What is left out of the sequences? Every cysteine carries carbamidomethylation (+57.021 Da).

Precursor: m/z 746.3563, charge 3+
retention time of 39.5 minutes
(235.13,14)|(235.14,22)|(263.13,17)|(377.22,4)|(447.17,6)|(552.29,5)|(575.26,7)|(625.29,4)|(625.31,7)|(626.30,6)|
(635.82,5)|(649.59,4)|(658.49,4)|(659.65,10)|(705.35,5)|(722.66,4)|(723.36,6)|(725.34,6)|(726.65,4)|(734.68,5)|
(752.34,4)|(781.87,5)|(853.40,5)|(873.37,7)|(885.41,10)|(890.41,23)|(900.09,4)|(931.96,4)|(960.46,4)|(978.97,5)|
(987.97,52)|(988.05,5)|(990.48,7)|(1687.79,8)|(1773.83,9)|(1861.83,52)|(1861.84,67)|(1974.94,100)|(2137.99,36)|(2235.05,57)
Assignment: VYISSQNHGYVVDAEGLEEK 0.90
Molecular formula: C98H149N25O35 | Monoisotopic mass: 2236.0648 Da | Precursor mass error: -7.9 ppm | Intensity explained: 56% | Bond coverage: 8 of 19 | Order not fixed by the main ion series: Q6-N7, H8-G9, D13-K20
Peak labels: [(235.14, "a2"), (575.26, "b10^2+"), (626.30, "y11^2+"), (723.36, "y13^2+"), (873.37, "y8-NH3"), (890.41, "y8"), (978.97, "y18-H2O^2+"), (987.97, "y18^2+"), (1687.79, "y15"), (1861.84, "y17"), (1974.94, "y18"), (2137.99, "y19")]

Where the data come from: enzyme=trypsin.